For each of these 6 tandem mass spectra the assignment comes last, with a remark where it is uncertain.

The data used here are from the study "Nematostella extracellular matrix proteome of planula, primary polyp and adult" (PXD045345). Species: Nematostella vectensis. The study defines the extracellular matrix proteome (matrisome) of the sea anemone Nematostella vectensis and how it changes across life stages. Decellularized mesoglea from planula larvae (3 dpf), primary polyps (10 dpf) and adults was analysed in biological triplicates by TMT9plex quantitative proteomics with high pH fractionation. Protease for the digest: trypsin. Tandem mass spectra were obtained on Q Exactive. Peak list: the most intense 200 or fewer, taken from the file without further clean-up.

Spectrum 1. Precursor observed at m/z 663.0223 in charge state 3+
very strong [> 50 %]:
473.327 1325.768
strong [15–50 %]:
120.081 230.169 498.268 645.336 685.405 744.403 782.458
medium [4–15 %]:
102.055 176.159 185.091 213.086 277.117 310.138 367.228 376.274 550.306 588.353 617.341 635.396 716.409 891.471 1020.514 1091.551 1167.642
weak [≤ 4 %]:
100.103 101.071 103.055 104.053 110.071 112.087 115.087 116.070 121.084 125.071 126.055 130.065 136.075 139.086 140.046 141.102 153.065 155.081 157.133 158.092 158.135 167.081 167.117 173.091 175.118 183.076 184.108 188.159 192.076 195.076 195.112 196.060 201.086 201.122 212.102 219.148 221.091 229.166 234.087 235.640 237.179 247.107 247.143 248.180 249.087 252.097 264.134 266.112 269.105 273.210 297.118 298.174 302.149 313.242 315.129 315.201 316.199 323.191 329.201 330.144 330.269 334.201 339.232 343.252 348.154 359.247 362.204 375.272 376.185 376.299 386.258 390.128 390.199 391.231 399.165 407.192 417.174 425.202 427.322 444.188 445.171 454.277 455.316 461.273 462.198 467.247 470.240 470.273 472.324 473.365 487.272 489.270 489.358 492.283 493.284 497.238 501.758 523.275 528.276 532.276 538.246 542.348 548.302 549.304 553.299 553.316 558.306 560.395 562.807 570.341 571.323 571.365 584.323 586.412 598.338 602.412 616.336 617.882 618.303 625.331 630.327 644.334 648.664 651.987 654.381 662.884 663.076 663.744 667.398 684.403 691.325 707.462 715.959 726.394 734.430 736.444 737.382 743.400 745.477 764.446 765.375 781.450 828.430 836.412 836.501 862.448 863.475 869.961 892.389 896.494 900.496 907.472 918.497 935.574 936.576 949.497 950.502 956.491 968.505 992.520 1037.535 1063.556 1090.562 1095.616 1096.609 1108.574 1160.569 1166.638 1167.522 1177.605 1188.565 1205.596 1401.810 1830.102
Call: [TMT6plex]-HMFVFEANPPDPK[TMT6plex]
Probability correct: 99%
Molecular formula: C87[13C]8H141N19[15N]2O23S
Calculated mass: 1986.0439 Da
Observed mass: 1986.045 Da
Fragment ions:
- 376.274: y1
- 473.327: y2
- 588.353: y3
- 685.405: y4
- 782.458: y5
- 896.494: y6
- 367.228: b1
- 498.268: b2
- 645.336: b3
- 744.403: b4
- 891.471: b5
- 1020.514: b6
- 1091.551: b7
- 1205.596: b8
- 359.247: y1-NH3
- 455.316: y2-H2O
- 570.341: y3-H2O
- 571.323: y3-NH3
- 667.398: y4-H2O
- 334.201: y4-H2O++
- 764.446: y5-H2O
- 950.502: y7-NH3
- 726.394: b4-H2O
- 501.758: b6-H2O++
- 1188.565: b8-NH3
- 339.232: a1
- 470.273: a2
- 617.341: a3
- 716.409: a4
- 863.475: a5
- 992.520: a6
- 1063.556: a7
- 1177.605: a8
- 167.117: internal-PP-CO
- 173.091: internal-EA-CO
- 183.076: internal-EA-H2O
- 184.108: internal-NP-CO
- 185.091: internal-PD-CO
- 195.112: internal-PP
- 201.086: internal-EA
- 212.102: internal-NP
- 213.086: internal-PD
- 219.148: internal-FV-CO
- 247.143: internal-FV
- 277.117: internal-FE
- 297.118: internal-EAN-H2O
- 310.138: internal-PPD
- 315.129: internal-EAN
- 330.144: internal-FEA-H2O
- 348.154: internal-FEA
- 376.185: internal-VFE
- 407.192: internal-PPDP
- 462.198: internal-FEAN
- 102.055: imm(E)
- 104.053: imm(M)
- 110.071: imm(H)
- 120.081: imm(F)
- 230.169: cleaved tag
- 121.084: imm(F) isotope

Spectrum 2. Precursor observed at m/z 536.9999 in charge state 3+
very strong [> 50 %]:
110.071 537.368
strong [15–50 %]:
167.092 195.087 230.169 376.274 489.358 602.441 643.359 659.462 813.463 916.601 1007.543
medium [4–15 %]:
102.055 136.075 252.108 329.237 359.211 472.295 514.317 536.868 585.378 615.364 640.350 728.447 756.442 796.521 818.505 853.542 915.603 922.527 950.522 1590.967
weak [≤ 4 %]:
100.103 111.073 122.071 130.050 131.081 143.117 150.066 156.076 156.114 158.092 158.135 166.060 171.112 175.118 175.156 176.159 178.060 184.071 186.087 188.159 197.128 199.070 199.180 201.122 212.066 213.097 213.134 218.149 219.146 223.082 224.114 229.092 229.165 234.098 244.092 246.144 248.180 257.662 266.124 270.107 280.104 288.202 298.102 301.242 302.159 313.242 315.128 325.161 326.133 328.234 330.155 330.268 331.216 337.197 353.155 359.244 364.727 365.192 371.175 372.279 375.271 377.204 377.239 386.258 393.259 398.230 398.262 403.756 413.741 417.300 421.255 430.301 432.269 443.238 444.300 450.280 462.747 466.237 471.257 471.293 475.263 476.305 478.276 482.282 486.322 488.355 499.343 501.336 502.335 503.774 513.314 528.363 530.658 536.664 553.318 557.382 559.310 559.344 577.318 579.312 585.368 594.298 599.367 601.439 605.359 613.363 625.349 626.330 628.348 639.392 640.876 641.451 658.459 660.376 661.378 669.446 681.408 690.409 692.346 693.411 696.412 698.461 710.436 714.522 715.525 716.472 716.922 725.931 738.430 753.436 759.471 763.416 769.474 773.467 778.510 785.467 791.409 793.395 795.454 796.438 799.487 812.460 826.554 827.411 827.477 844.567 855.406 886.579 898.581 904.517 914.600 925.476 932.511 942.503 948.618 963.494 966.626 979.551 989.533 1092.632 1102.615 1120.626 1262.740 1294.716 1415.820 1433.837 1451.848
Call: no reliable match
Observed mass: 1607.978 Da

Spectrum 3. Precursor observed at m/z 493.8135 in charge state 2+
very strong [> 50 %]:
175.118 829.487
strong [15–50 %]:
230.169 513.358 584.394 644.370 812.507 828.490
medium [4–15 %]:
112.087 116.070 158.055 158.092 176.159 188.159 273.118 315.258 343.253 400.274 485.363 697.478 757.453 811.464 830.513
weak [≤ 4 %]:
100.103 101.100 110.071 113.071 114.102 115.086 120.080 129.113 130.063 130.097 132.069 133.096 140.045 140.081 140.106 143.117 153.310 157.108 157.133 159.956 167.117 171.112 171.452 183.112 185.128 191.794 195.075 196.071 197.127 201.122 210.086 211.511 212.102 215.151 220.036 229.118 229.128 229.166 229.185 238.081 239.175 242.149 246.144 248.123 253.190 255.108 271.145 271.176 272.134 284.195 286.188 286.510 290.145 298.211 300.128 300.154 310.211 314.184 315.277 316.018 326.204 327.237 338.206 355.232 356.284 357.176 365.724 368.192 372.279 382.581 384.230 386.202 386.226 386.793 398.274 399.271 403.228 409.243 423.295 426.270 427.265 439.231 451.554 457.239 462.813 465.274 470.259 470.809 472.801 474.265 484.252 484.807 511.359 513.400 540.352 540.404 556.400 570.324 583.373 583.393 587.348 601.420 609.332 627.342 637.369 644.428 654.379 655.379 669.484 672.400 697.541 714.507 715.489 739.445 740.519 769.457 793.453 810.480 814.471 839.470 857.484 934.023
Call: [TMT6plex]-LGLALDR
Probability correct: 90%
Molecular formula: C41[13C]4H80N11[15N]O12
Calculated mass: 985.6123 Da
Observed mass: 985.612 Da
Fragment ions:
- 175.118: y1
- 290.145: y2
- 403.228: y3
- 474.265: y4
- 587.348: y5
- 644.370: y6
- 343.253: b1
- 400.274: b2
- 513.358: b3
- 584.394: b4
- 697.478: b5
- 812.507: b6
- 157.108: y1-H2O
- 158.092: y1-NH3
- 272.134: y2-H2O
- 273.118: y2-NH3
- 386.202: y3-NH3
- 457.239: y4-NH3
- 570.324: y5-NH3
- 627.342: y6-NH3
- 315.258: a1
- 372.279: a2
- 485.363: a3
- 556.400: a4
- 669.484: a5
- 484.807: prec-H2O++
- 143.117: internal-GL-CO
- 157.133: internal-LA-CO
- 171.112: internal-GL
- 185.128: internal-LA
- 201.122: internal-LD-CO
- 229.118: internal-LD
- 242.149: internal-GLA
- 298.211: internal-LAL
- 300.154: internal-ALD
- 355.232: internal-GLAL
- 112.087: imm(R-NH3)
- 129.113: imm(R)
- 230.169: cleaved tag

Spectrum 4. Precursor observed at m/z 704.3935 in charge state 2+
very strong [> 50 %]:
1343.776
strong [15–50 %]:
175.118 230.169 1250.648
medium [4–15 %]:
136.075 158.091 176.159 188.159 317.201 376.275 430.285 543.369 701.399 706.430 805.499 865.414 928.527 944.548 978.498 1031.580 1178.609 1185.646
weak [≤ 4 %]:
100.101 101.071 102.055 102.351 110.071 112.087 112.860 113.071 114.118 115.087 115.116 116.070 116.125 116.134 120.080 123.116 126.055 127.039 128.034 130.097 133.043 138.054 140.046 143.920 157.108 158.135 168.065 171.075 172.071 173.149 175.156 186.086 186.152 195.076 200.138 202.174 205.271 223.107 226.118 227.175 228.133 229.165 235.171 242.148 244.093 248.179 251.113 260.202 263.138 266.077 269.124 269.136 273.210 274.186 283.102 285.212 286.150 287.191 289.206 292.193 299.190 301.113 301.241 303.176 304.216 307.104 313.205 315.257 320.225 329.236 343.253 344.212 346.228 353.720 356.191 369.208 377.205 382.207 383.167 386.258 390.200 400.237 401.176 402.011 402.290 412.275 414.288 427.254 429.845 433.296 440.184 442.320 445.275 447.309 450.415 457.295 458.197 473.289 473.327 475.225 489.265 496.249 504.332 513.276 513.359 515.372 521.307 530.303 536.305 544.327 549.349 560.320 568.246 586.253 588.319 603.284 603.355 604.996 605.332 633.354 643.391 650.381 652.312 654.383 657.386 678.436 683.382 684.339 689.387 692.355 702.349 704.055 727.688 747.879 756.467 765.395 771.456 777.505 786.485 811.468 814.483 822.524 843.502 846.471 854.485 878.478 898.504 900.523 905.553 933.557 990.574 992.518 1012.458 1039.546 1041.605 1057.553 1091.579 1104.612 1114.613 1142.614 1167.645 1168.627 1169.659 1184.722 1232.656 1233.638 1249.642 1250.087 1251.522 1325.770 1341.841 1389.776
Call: [TMT6plex]-M[Oxidation]STSLINLQR
Probability correct: 90%
Molecular formula: C56[13C]4H107N16[15N]O19S
Calculated mass: 1406.7754 Da
Observed mass: 1406.772 Da
Fragment ions:
- 175.118: y1
- 303.176: y2
- 530.303: y4
- 643.391: y5
- 756.467: y6
- 843.502: y7
- 944.548: y8
- 1031.580: y9
- 377.205: b1
- 652.312: b4
- 765.395: b5
- 878.478: b6
- 992.518: b7
- 157.108: y1-H2O
- 158.091: y1-NH3
- 286.150: y2-NH3
- 513.276: y4-NH3
- 400.237: b2-CH4SO
- 588.319: b4-CH4SO
- 701.399: b5-CH4SO
- 814.483: b6-CH4SO
- 928.527: b7-CH4SO
- 1041.605: b8-CH4SO
- 101.071: imm(Q)
- 112.087: imm(R-NH3)
- 230.169: cleaved tag

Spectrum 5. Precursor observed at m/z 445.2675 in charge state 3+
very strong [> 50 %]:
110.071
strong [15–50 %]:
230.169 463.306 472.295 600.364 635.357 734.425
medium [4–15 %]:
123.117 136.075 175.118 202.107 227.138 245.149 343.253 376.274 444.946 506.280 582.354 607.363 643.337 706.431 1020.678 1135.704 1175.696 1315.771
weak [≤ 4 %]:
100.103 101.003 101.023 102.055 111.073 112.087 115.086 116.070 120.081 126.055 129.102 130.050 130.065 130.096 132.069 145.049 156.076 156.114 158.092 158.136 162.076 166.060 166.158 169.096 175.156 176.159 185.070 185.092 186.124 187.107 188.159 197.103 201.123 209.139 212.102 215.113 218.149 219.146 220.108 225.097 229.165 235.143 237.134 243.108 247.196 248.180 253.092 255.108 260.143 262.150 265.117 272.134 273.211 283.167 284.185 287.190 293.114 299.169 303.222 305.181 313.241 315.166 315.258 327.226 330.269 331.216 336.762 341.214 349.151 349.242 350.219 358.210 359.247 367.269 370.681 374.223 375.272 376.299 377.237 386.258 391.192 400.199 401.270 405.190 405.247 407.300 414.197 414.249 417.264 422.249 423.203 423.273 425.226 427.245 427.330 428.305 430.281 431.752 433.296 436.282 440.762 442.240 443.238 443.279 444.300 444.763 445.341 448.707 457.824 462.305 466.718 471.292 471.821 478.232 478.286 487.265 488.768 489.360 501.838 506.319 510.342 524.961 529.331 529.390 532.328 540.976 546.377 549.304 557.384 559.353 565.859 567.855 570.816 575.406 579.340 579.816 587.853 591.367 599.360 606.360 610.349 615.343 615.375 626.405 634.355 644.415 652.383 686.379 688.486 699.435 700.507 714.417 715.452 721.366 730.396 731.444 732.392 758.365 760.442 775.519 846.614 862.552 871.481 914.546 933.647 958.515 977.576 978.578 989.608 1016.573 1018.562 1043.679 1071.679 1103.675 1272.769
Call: [TMT6plex]-IEYVHSK[TMT6plex]
Probability correct: 90%
Molecular formula: C56[13C]8H102N12[15N]2O16
Calculated mass: 1332.7807 Da
Observed mass: 1332.781 Da
Fragment ions:
- 376.274: y1
- 463.306: y2
- 600.364: y3
- 699.435: y4
- 350.219: y4++
- 431.752: y5++
- 343.253: b1
- 472.295: b2
- 635.357: b3
- 734.425: b4
- 871.481: b5
- 958.515: b6
- 359.247: y1-NH3
- 582.354: y3-H2O
- 341.214: y4-H2O++
- 487.265: y6-H2O++
- 427.245: b5-H2O++
- 315.258: a1
- 607.363: a3
- 706.431: a4
- 197.103: internal-HS-CO
- 209.139: internal-VH-CO
- 225.097: internal-HS
- 237.134: internal-VH
- 265.117: internal-EY-CO
- 293.114: internal-EY
- 400.199: internal-YVH
- 102.055: imm(E)
- 110.071: imm(H)
- 136.075: imm(Y)
- 230.169: cleaved tag
- 111.073: imm(H) isotope

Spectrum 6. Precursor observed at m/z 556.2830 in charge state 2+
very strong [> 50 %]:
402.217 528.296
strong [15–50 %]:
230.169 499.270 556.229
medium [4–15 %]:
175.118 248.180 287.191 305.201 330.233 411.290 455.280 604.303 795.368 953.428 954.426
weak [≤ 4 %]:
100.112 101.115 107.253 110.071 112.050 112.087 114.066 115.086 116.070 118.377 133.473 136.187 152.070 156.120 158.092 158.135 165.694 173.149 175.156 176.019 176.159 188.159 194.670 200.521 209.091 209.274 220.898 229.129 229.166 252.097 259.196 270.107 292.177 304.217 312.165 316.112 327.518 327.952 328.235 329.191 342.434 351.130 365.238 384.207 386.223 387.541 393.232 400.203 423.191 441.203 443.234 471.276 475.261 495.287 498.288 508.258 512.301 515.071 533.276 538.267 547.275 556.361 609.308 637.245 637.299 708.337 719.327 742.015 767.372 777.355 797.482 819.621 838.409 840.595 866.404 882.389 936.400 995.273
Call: [TMT6plex]-YDEASAAR
Probability correct: 90%
Molecular formula: C44[13C]4H75N12[15N]O17
Calculated mass: 1110.5508 Da
Observed mass: 1110.551 Da
Fragment ions:
- 175.118: y1
- 475.261: y5
- 604.303: y6
- 719.327: y7
- 393.232: b1
- 508.258: b2
- 637.299: b3
- 708.337: b4
- 795.368: b5
- 866.404: b6
- 158.092: y1-NH3
- 229.129: y2-NH3
- 777.355: b5-H2O
- 365.238: a1
- 609.308: a3
- 767.372: a5
- 838.409: a6
- 547.275: prec-H2O++
- 112.087: imm(R-NH3)
- 230.169: cleaved tag